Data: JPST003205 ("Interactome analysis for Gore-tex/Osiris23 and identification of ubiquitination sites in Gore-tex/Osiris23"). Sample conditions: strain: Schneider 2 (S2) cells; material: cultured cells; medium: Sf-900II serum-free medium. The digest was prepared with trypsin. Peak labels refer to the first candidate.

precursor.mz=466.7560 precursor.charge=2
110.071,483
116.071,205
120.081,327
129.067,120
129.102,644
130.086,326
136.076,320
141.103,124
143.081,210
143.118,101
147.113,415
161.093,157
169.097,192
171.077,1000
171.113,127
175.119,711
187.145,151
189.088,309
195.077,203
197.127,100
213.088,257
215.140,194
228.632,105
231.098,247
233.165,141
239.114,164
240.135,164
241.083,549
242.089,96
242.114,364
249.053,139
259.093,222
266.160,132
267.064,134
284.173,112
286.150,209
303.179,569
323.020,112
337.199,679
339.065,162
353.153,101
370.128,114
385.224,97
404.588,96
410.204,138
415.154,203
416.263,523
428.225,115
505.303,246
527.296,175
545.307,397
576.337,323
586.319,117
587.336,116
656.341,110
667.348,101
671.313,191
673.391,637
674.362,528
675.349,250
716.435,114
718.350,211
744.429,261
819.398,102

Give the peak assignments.
147.11 y1 +K; 505.30 y5; 576.34 y6 +A; 673.39 y7 +P; 337.20 y7^2+; 744.43 y8 +A; 189.09 b2 +ST; 129.10 y1-18; 130.09 y1-17; 171.08 b2-18; 242.11 b3-18; 410.20 b5-18; 161.09 a2; 240.14 int APA

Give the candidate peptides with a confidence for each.
STAPAASTVK
ID confidence: confident

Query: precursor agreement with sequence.
Referenced to the computed m/z of 466.7560, the error is 0.0 ppm.